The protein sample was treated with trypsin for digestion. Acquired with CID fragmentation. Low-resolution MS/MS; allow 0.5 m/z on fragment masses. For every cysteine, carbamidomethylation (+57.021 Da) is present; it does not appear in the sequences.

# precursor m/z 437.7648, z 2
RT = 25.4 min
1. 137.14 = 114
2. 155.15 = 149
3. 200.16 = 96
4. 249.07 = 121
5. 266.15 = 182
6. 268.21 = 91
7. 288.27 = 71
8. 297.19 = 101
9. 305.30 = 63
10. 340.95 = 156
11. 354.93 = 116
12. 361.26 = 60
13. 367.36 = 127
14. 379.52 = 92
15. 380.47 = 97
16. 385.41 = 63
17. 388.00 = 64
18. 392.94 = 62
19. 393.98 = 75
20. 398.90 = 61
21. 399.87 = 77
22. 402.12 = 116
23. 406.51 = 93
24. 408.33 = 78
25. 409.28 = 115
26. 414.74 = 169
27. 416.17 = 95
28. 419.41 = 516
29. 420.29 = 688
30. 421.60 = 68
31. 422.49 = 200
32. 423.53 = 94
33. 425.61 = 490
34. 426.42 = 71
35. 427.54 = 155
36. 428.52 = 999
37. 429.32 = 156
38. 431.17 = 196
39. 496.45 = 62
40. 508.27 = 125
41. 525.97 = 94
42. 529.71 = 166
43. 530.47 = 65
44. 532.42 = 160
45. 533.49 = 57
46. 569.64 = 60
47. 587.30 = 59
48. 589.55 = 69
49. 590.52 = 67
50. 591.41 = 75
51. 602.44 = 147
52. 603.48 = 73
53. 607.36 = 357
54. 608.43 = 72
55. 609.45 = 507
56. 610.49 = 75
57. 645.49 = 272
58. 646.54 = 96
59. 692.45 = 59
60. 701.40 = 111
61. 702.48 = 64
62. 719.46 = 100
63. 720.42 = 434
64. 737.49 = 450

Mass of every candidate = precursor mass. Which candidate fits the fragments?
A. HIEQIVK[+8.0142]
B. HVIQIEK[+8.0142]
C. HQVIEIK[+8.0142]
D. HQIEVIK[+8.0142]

Choose D, HQIEVIK[+8.0142].

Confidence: very high, 99%
Fragment ions:
428.52  prec-H2O^2+
609.45  y5
737.49  y6
720.42  b6
607.36  b5
266.15  b2
155.15  y1
367.36  y3
508.27  b4
249.07  b2-NH3
137.14  y1-H2O
719.46  y6-H2O
268.21  y2
610.49  y5 M+1
591.41  y5-H2O
608.43  b5 M+1
305.30  y5^2+
496.45  y4
361.26  b3-H2O
692.45  a6